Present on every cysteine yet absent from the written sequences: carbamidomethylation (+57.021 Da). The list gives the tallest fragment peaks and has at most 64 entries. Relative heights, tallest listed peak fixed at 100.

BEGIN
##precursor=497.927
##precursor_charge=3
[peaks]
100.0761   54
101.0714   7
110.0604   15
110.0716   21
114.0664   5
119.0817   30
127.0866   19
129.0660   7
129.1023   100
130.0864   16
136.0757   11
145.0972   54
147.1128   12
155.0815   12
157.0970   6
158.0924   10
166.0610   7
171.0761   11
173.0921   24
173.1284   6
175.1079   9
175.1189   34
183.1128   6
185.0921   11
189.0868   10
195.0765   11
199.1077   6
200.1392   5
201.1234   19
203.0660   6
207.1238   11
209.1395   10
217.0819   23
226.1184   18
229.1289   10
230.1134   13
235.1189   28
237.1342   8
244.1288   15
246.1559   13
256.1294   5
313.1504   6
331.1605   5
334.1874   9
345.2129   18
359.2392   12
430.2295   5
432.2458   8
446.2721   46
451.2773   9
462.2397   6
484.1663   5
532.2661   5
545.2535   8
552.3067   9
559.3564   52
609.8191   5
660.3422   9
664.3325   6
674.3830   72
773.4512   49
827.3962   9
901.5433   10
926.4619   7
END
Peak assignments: 175.12 (y1 +R), 246.16 (y2 +A), 359.24 (y3 +I), 446.27 (y4 +S), 559.36 (y5 +L), 674.38 (y6 +D), 773.45 (y7 +V), 901.54 (y8 +K), 451.28 (y8^2), 552.31 (y10^2 +SD), 609.82 (y11^2 +D), 660.34 (y12^2 +T), 173.09 (b2 +AT), 158.09 (y1-NH3), 229.13 (y2-NH3), 155.08 (b2-H2O), 256.13 (b3-H2O), 145.10 (a2), 173.13 (int. LS-CO), 183.11 (int. LS-H2O), 189.09 (int. TD-CO), 201.12 (int. LS), 203.07 (int. DS), 217.08 (int. TD), 244.13 (int. DK), 313.15 (int. SDK-H2O), 331.16 (int. SDK), 430.23 (int. SDKV)
Peptide call: ATTDSDKVDLSIAR
Conf.: very high, 99%
Could also be: none in contention
PTMs: none; Intensity explained: 50%; From protein: Fibrinogen beta chain (Fgb, P14480); Protein positions: 19-32; Order not fixed by the main ion series: A1-T2, S5-D6

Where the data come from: The sample analysed here came from Rattus norvegicus. Sample conditions: method: nanoLC-MS/MS, data-dependent acquisition, label-free. The protease here was trypsin.